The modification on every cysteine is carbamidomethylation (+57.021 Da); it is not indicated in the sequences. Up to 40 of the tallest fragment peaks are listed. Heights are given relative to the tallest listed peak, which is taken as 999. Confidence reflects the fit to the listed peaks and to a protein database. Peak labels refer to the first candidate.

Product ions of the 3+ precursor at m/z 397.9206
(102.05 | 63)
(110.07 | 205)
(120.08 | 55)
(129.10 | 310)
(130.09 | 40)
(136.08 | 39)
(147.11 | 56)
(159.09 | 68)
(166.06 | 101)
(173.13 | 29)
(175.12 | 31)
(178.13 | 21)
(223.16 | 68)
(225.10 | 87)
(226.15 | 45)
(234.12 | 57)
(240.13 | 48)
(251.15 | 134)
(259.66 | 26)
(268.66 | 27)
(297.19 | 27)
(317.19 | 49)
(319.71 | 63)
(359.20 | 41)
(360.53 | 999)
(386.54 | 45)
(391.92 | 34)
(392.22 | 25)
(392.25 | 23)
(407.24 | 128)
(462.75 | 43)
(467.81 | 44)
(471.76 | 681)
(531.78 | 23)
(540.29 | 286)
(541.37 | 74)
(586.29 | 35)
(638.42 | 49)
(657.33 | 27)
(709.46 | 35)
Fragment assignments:
y1 +K 147.11
y5 541.37
y6 +P 638.42
y6^2+ 319.71
y7 +A 709.46
y9^2+ +PK 467.81
y1-H2O 129.10
y1-NH3 130.09
b2-H2O 240.13
b5-H2O^2+ 268.66
b6-H2O^2+ 317.19
a1 102.05
precursor-H2O^3+ 391.92
precursor-NH3^3+ 392.25
Assignment: EKPKAPPAILK
Posterior probability: 90%
Mods: none; Elemental formula: C56H98N14O14; Mass error: +1.1 ppm; Explained intensity: 22%; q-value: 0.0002; Observed mass: 1190.740 Da

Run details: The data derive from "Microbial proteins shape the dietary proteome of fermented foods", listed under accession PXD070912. Sample details: material: tempeh; extract: SDS lysate, S-Trap tryptic peptides. The peptides result from digestion with trypsin. Precursors were fragmented using HCD; instrument: Orbitrap Exploris 480.